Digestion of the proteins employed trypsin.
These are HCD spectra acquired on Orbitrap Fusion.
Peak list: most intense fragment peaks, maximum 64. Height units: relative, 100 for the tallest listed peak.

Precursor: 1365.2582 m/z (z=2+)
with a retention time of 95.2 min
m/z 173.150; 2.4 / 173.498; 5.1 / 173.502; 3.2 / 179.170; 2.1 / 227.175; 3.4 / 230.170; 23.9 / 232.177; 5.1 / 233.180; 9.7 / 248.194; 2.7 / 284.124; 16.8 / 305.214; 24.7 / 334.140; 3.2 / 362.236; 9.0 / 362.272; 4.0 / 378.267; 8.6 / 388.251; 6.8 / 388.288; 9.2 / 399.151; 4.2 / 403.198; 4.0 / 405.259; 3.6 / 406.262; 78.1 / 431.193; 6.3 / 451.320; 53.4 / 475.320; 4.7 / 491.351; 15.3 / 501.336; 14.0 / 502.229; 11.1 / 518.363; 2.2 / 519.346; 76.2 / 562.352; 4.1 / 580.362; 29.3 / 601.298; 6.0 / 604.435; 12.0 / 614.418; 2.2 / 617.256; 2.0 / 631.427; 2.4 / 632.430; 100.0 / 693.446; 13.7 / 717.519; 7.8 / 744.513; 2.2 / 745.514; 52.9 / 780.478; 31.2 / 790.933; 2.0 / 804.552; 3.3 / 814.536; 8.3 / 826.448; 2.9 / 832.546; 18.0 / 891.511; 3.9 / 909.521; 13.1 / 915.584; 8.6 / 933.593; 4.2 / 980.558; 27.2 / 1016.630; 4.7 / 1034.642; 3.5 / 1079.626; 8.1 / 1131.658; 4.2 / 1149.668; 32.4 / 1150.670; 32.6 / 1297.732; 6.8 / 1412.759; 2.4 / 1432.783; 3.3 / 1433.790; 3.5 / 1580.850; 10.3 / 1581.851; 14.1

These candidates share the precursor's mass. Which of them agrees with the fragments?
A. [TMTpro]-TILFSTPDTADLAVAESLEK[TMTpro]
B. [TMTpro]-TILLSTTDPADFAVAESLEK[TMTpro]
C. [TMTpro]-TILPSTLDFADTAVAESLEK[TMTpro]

B, i.e. [TMTpro]-TILLSTTDPADFAVAESLEK[TMTpro]. Matched ions (b and y): 11 for A, 21 for B and 11 for C.

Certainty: 0.99
Fragment annotation: 227.175 internal-IL, 284.124 internal-DPA, 305.214 whole tag, 334.140 internal-ADF, 378.267 a1+, 399.151 internal-DPAD, 406.262 b1+, 431.193 internal-PADF, 451.320 y1+, 491.351 a2+, 501.336 b2-H2O+, 502.229 internal-PADFA, 519.346 b2+, 562.352 y2-H2O+, 580.362 y2+, 601.298 internal-PADFAV, 604.435 a3+, 614.418 b3-H2O+, 632.430 b3+, 693.446 y3+, 717.519 a4+, 745.514 b4+, 780.478 y4+, 790.933 y12++, 804.552 a5+, 814.536 b5-H2O+, 832.546 b5+, 891.511 y5-H2O+, 909.521 y5+, 915.584 b6-H2O+, 933.593 b6+, 980.558 y6+, 1016.630 b7-H2O+, 1034.642 b7+, 1079.626 y7+, 1131.658 b8-H2O+, 1149.668 b8+, 1150.670 y8+, 1297.732 y9+, 1412.759 y10+, 1432.783 b11+, 1433.790 b11+ M+1, 1580.850 y12+, 1581.851 y12+ M+1